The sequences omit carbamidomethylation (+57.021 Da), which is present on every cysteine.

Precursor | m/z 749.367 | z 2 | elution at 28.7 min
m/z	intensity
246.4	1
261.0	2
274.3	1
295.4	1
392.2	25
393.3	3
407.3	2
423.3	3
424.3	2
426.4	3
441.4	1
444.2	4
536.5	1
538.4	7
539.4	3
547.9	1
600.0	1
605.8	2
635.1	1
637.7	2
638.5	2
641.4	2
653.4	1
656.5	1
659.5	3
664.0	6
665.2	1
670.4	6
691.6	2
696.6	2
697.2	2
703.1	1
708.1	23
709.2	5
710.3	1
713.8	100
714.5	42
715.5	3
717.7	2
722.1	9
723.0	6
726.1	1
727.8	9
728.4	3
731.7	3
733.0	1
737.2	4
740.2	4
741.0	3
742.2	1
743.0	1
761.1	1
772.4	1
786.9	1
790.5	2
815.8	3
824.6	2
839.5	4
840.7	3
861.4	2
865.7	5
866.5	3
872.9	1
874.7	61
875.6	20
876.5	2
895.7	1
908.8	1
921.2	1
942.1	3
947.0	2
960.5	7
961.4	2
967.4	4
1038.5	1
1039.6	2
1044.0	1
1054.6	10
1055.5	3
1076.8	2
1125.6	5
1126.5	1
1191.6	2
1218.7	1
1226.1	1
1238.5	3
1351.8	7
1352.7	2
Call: SGEVASQMAVDYIK [high]
Elemental formula: C64H104N16O23S; Theoretical neutral mass: 1496.7181 Da; Matched intensity: 14%; Bonds covered: 9 of 13; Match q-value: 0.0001; Protein's organism: Eubacterium limosum
Fragment assignments:
y3	423.3
b5-H2O	426.4
b5	444.2
y4	538.4
y4 isotope	539.4
b7	659.5
b8	790.5
y7	839.5
b9	861.4
b10	960.5
b10 isotope	961.4
y9	1054.6
y9 isotope	1055.5
y10	1125.6
y10 isotope	1126.5
b12	1238.5
b13	1351.8
b13 isotope	1352.7

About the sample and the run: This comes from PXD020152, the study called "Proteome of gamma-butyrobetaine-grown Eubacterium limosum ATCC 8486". Sample origin: Eubacterium limosum. The sample: strain: ATCC 8486; genome: CP019962.1; material: cells; treatment: gamma-butyrobetaine as growth substrate; dose: 50 mM; medium: defined anaerobic low salt medium. Digestion of the proteins employed trypsin. Spectra were acquired on Orbitrap Fusion. Fragment tolerance: 0.5 m/z.